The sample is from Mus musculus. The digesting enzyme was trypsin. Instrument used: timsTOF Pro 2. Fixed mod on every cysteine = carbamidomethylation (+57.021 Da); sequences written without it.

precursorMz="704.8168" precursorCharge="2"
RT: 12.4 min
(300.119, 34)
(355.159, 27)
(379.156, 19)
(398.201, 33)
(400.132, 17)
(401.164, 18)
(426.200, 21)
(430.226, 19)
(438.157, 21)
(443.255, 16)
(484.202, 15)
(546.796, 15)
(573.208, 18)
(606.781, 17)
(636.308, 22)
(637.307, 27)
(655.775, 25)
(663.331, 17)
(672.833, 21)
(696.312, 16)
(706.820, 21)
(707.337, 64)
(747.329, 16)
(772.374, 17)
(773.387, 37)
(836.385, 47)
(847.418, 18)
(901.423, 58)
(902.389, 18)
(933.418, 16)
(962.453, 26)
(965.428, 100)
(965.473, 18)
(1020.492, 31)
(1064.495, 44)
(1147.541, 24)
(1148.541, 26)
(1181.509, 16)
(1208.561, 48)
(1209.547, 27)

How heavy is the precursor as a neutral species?
The value is 1407.619 Da, the product of (m/z − 1.00728) and 2.

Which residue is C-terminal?
Lysine [K].

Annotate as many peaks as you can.
y8 (965.428), y6 (707.337), y11 (1208.561), y7 (836.385), y9 (1064.495), y5 (636.308), b5-H2O (426.200), b9 (902.389), precursor-NH3²⁺ (696.312)

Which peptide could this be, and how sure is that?
AEGSVEEAENVM[+15.9949]K (firm)

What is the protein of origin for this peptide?
Nesprin-1 (Syne1, Q6ZWR6), residues 573 to 585.

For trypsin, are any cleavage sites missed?
No missed sites.

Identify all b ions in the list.
b9.